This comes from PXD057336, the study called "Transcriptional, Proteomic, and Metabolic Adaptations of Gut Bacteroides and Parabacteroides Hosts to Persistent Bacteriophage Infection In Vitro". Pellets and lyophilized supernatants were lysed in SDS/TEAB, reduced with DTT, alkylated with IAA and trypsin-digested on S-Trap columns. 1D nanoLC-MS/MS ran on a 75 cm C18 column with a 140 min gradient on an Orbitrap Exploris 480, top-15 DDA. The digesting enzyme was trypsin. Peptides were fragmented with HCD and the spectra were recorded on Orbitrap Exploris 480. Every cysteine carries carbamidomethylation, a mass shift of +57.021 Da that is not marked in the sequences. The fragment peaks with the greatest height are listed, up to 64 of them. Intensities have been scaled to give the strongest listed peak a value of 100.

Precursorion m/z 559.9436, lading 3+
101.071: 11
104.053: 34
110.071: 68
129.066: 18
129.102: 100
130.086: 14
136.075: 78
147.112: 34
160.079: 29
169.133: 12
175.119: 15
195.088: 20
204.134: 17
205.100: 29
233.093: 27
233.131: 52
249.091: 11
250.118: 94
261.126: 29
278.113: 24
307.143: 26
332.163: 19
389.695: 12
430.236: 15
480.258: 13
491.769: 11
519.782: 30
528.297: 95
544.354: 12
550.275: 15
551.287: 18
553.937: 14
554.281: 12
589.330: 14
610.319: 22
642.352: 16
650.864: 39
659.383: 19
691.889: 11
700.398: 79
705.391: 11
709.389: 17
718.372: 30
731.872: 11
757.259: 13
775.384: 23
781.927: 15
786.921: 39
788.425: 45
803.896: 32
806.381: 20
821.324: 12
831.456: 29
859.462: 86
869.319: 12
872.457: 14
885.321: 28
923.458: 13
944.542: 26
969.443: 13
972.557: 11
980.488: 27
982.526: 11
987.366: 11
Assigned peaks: y1-H2O at 129.102, imm(Y) at 136.075, y1 at 147.112, y14++ at 803.896, y13++ at 775.384, y5 at 610.319, b8 at 806.381, b2 at 129.066, y2 at 204.134, y6 at 709.389, y4-NH3 at 430.236, y1-NH3 at 130.086, prec-H2O+++ at 553.937, y7 at 872.457, b9 at 969.443, a2 at 101.071, y12++ at 731.872
Hits:
1) AGSGDRYVYVYKDGK (near certain)
Elemental formula: C75H112N20O24 | Backbone bonds with an ion: 8 of 14 | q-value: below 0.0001 | Precursor neutral mass: 1676.809 Da | Residues whose order the peaks leave open: G4-V8, Y11-D13
Looks chimeric with: M(ox)LAEDLKQR, 2+, precursor 560.30. Ions: y1 at 175.119, b2 at 261.126, b3 at 332.163, y4 at 544.354, y5 at 659.383, y6 at 788.425, y7 at 859.462